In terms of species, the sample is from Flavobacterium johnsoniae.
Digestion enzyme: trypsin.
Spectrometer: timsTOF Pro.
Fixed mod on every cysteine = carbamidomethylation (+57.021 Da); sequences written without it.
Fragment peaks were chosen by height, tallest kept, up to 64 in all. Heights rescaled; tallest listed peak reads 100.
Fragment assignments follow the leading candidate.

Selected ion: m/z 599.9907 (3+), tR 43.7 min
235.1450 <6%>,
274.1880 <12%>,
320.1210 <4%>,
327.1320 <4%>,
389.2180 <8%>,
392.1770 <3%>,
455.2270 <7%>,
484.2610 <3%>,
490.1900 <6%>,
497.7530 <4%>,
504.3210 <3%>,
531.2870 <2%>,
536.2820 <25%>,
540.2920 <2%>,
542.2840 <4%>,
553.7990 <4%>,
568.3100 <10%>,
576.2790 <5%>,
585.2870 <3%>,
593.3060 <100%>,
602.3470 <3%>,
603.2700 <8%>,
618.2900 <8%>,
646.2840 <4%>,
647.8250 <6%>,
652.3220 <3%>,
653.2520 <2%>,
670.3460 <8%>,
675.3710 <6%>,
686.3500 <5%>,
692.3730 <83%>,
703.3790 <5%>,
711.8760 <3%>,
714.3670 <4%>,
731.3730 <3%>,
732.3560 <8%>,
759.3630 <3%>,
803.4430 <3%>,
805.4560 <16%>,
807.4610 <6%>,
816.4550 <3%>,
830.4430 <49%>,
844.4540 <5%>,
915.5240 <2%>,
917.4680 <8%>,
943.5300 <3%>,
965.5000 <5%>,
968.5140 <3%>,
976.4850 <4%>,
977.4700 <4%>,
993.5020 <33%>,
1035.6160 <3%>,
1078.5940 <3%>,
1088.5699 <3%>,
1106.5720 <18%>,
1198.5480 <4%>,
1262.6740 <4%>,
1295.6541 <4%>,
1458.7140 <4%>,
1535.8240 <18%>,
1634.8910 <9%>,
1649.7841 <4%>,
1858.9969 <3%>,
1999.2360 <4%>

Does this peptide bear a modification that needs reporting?
No reportable modification.

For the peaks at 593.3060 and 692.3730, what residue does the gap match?
A residue mass of 99.0684, that of valine (V), matches the observed gap of 99.0670.

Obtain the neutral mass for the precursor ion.
Subtract 1.00728 from the m/z and multiply the result by 3: 1796.950 Da.

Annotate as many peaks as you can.
235.15 → a2
274.19 → y2
327.13 → int(PND)
389.22 → y3
455.23 → int(KPND)
490.19 → int(PNDY)
504.32 → b4
536.28 → y4
542.28 → y9^2
553.80 → b9^2
576.28 → y5-17
593.31 → y5
647.83 → y11^2
692.37 → y6
711.88 → y12^2
805.46 → y7
830.44 → b7
968.51 → y8
976.49 → b8-17
993.50 → b8
1088.57 → b9-18
1262.67 → b11
1535.82 → y13
1634.89 → y14

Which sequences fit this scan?
YVLKPNDYLVGFDVR
Probability correct: 99%
Next best: none found

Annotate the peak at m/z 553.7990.
For m/z 553.7990, the assignment is b9^2: the first 9 residues (YVLKPNDYL), charge 2+.

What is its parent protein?
Membrane protein insertase YidC (yidC, A5FHA5), residues 193 to 207.

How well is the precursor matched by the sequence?
theoretical_mz=599.9893; error=+2.3 ppm.